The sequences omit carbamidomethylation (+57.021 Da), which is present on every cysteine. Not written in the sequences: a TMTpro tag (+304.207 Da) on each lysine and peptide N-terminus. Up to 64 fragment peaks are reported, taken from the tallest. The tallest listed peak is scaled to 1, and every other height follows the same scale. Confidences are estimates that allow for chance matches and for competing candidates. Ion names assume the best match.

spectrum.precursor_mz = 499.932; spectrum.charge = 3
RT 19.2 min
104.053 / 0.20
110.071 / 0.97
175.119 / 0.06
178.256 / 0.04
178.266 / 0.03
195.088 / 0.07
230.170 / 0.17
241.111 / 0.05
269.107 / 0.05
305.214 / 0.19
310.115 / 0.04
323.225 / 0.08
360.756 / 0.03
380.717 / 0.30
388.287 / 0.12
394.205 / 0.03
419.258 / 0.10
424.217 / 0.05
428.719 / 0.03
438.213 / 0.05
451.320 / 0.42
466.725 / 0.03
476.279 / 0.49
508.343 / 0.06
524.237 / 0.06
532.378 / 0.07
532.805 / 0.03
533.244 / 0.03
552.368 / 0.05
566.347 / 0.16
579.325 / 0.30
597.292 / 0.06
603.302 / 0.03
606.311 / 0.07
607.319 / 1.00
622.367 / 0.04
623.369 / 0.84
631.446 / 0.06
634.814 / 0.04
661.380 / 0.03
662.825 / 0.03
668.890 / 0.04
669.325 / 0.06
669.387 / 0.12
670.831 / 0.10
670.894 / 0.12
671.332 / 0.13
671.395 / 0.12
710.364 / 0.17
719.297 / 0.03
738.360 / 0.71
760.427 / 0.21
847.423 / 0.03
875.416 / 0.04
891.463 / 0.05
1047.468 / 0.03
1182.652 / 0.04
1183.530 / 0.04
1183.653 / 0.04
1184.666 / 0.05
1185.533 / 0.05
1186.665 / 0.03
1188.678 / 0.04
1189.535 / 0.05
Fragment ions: 451.320 [y1 +K], 566.347 [y2 +D], 623.369 [y3 +G], 760.427 [y4 +H], 380.717 [y4^2], 891.463 [y5 +M], 419.258 [b1 +N], 476.279 [b2 +G], 607.319 [b3 +M], 738.360 [b4 +M], 875.416 [b5 +H], 438.213 [b5^2], 466.725 [b6^2 +G], 1047.468 [b7 +D], 524.237 [b7^2], 579.325 [a3], 710.364 [a4], 847.423 [a5], 195.088 [internal HG], 241.111 [internal MH-28], 269.107 [internal MH], 310.115 [internal HGD], 104.053 [imm. M], 110.071 [imm. H], 305.214 [cleaved tag]
Suggested sequence: NGMMHGDK (almost certain)
Modifications: only the fixed ones
Molecular formula: C50[13C]14H106N14[15N]4O18S2
Calculated mass: 1496.7725 Da
Bond coverage: 7 of 7
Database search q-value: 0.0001
Neutral mass: 1496.774 Da
Order not fixed by the main ion series: none

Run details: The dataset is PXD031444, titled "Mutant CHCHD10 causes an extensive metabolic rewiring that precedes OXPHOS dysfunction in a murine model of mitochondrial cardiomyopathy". Species: Mus musculus. Conditions of this sample: material: heart. Proteins were digested with trypsin. Setup: Orbitrap Fusion Lumos, HCD.